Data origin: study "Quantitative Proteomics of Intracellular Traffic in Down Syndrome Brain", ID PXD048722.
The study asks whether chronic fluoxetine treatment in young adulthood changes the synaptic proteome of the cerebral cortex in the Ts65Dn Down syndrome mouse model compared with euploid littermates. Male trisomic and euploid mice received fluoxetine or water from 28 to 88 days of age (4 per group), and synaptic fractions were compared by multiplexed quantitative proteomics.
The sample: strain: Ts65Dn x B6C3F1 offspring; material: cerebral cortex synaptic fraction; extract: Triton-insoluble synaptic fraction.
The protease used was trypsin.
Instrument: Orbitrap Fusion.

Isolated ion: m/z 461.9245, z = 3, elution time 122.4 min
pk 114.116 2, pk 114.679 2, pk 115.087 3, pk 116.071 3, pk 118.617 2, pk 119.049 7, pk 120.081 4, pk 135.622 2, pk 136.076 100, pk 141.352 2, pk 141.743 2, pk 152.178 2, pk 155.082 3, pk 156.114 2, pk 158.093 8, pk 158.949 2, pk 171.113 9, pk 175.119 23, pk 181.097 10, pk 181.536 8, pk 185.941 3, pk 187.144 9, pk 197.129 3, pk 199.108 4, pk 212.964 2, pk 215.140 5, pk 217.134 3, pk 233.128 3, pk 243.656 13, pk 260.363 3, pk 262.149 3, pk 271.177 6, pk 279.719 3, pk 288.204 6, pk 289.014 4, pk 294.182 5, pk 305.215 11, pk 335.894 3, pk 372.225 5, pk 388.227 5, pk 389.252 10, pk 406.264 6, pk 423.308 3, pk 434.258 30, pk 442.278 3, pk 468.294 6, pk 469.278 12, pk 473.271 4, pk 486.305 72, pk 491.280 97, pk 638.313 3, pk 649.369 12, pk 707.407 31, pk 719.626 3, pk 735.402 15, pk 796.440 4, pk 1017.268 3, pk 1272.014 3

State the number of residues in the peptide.
Length: 9 residues.

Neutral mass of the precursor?
1382.752 Da [(m/z − 1.00728) × 3].

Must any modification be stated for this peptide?
Yes. Modification(s): a TMTpro tag on the N-terminus.

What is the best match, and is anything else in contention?
[+304.2071]-EGPFYPTLR
Probability correct: 99%

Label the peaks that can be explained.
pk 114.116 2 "none", pk 114.679 2 "none", pk 115.087 3 "none", pk 116.071 3 "none", pk 118.617 2 "none", pk 119.049 7 "none", pk 120.081 4 "imm. F", pk 135.622 2 "none", pk 136.076 100 "imm. Y", pk 141.352 2 "none", pk 141.743 2 "none", pk 152.178 2 "none", pk 155.082 3 "int. GP", pk 156.114 2 "none", pk 158.093 8 "y1-NH3", pk 158.949 2 "none", pk 171.113 9 "int. PT-CO", pk 175.119 23 "y1", pk 181.097 10 "int. PT-H2O", pk 181.536 8 "none", pk 185.941 3 "none", pk 187.144 9 "int. TL-CO", pk 197.129 3 "int. TL-H2O", pk 199.108 4 "int. PT", pk 212.964 2 "none", pk 215.140 5 "int. TL", pk 217.134 3 "none", pk 233.128 3 "none", pk 243.656 13 "y4(2+)", pk 260.363 3 "none", pk 262.149 3 "none", pk 271.177 6 "y2-NH3", pk 279.719 3 "none", pk 288.204 6 "y2", pk 289.014 4 "none", pk 294.182 5 "none", pk 305.215 11 "whole tag", pk 335.894 3 "none", pk 372.225 5 "y3-NH3", pk 388.227 5 "none", pk 389.252 10 "y3", pk 406.264 6 "a1", pk 423.308 3 "none", pk 434.258 30 "b1", pk 442.278 3 "none", pk 468.294 6 "y4-H2O", pk 469.278 12 "y4-NH3", pk 473.271 4 "b2-H2O", pk 486.305 72 "y4", pk 491.280 97 "b2", pk 638.313 3 "none", pk 649.369 12 "y5", pk 707.407 31 "a4", pk 719.626 3 "none", pk 735.402 15 "b4", pk 796.440 4 "y6", pk 1017.268 3 "none", pk 1272.014 3 "none"